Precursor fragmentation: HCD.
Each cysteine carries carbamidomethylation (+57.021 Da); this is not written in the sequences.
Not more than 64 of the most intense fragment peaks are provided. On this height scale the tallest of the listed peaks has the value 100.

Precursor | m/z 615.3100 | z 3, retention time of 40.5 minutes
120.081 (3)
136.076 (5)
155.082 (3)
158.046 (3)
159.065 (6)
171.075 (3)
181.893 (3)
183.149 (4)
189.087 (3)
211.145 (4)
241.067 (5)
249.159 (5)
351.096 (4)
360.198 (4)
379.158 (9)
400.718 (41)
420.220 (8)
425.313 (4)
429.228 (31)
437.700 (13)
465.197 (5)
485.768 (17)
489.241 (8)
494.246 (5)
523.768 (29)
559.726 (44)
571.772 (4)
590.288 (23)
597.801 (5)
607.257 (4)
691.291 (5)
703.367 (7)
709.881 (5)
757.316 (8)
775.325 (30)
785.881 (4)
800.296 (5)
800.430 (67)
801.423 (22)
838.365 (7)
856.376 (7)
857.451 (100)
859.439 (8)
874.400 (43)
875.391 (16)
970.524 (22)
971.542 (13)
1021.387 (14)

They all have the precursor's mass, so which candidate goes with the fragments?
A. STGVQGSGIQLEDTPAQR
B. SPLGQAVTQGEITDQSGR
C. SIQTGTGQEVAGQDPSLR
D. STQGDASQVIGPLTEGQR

Answer: D

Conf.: 99%
Interpreted peaks: 155.08: internal-GP, 171.08: b2-H2O, 183.15: internal-PL-CO, 189.09: b2, 211.15: internal-PL, 360.20: y3, 400.72: y7^2, 420.22: y8-H2O^2, 429.23: y8^2, 485.77: y9^2, 489.24: y4, 590.29: y5, 703.37: y6, 757.32: b8-H2O, 775.33: b8, 800.43: y7, 856.38: b9-H2O, 857.45: y8, 874.40: b9, 970.52: y9